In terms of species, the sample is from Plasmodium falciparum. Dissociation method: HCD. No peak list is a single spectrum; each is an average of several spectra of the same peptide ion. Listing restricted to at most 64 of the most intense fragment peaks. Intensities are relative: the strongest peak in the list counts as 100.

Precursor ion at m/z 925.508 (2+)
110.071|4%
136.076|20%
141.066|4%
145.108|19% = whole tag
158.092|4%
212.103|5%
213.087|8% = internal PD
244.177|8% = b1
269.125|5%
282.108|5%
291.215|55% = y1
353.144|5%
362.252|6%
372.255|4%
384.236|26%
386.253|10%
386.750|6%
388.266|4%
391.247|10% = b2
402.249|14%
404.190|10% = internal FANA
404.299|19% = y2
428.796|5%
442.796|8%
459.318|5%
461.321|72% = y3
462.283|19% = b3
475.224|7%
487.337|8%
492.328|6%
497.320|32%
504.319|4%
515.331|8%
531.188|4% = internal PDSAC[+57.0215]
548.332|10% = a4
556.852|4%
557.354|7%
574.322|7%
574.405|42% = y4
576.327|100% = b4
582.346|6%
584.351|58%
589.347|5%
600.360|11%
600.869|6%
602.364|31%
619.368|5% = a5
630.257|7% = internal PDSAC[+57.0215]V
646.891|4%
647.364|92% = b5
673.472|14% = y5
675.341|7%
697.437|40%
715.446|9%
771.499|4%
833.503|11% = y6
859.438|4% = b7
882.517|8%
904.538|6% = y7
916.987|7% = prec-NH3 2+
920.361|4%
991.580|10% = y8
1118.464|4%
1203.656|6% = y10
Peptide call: [+144.1021]-VFANAPDSAC[+57.0215]VIGLK[+144.1021]
Confidence: 99%
Modifications: an iTRAQ 4-plex tag on the N-terminus, carbamidomethylation on C10 and an iTRAQ 4-plex tag on K15
Backbone bonds with an ion: 13 of 14